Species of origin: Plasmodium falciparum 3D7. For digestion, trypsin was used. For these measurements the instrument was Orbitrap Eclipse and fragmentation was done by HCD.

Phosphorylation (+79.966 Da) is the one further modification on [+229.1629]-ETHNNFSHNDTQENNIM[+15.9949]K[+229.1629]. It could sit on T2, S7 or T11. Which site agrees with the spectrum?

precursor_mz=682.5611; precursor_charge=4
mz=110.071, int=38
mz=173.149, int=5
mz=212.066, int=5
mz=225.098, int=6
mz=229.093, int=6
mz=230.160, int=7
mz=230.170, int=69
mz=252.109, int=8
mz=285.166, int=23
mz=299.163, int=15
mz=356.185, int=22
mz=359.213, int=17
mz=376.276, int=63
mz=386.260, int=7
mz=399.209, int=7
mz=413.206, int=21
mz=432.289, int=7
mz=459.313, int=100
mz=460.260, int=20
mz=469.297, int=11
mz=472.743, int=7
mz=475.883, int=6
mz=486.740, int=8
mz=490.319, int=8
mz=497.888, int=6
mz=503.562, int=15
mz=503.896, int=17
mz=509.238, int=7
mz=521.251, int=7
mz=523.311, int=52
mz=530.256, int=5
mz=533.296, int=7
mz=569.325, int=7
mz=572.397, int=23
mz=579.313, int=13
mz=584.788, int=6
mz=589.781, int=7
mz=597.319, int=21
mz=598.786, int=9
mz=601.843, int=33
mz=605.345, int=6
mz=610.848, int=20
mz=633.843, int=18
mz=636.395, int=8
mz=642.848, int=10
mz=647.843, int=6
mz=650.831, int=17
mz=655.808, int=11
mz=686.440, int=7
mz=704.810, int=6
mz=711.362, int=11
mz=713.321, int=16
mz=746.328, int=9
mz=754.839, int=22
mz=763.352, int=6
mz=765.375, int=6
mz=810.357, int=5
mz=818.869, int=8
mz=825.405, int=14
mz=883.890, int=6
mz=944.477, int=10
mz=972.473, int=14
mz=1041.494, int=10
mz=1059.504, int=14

Ion(s) b9++ at 655.808, b10++ at 713.321 and b7 at 1059.504: match for T11, no match for S7. T11 accounts for b4++ at 356.185, b5++ at 413.206 and b3 at 597.319, which T2 cannot do. The answer is T11, corresponding to [+229.1629]-ETHNNFSHNDT[+79.9663]QENNIM[+15.9949]K[+229.1629].

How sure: 99%
Explained peaks: 110.071: imm. H, 225.098: internal SH, 229.093: internal NN, 230.170: tag ion, 252.109: internal HN, 299.163: b3++, 356.185: b4++, 359.213: b1, 376.276: y1, 413.206: b5++, 459.313: y2-CH4SO, 460.260: b2, 475.883: b10+++, 486.740: b6++, 521.251: b7-H2O++, 523.311: y2, 530.256: b7++, 569.325: a3, 572.397: y3-CH4SO, 579.313: b3-H2O, 589.781: b8-H2O++, 597.319: b3, 598.786: b8++, 636.395: y3, 655.808: b9++, 686.440: y4-CH4SO, 704.810: b10-NH3++, 711.362: b4, 713.321: b10++, 754.839: b11-H3PO4++, 818.869: b12-H3PO4++, 825.405: b5, 944.477: a6, 972.473: b6, 1041.494: b7-H2O, 1059.504: b7